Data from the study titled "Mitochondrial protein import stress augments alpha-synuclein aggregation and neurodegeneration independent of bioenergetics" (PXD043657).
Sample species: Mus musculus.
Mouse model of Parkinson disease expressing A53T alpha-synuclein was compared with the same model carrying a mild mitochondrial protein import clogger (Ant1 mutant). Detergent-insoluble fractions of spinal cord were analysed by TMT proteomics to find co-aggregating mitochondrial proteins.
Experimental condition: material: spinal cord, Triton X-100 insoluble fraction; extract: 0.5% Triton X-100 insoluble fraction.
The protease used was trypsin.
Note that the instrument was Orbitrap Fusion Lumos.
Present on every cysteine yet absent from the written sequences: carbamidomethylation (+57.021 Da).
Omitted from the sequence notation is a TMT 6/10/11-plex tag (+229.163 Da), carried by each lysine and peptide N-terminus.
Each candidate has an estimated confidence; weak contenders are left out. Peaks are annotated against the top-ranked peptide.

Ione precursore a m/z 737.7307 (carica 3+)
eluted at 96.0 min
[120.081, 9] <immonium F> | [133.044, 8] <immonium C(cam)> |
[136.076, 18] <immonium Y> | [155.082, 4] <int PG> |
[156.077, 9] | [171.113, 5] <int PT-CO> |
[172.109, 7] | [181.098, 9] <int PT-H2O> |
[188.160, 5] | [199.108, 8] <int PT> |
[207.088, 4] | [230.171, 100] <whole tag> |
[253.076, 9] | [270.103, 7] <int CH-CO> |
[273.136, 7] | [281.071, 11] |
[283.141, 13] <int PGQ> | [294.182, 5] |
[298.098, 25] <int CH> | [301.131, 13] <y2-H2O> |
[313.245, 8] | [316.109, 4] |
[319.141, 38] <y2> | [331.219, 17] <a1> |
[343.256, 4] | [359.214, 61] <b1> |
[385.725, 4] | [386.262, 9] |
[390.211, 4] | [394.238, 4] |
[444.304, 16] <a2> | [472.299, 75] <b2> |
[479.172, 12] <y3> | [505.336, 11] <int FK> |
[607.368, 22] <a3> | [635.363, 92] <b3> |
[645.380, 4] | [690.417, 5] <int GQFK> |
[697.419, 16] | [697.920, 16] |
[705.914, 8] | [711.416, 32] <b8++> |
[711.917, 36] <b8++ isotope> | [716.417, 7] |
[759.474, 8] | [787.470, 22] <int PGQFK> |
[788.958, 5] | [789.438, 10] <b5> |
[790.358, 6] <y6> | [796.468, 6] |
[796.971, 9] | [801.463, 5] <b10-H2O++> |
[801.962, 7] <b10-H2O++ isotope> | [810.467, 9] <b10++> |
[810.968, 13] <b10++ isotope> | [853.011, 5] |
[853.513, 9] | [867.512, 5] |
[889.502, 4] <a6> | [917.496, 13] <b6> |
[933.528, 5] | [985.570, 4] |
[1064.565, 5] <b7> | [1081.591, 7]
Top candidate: ELYPGQFKPTICHY, probability 0.99
Modified residues: only the fixed ones
Molecular formula: C98[13C]8H157N21[15N]2O26S
Mass error: +4.6 ppm
Bond coverage: 10 of 13
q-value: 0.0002
Order taken from the database: P4-G5, P9-T10, H13-Y14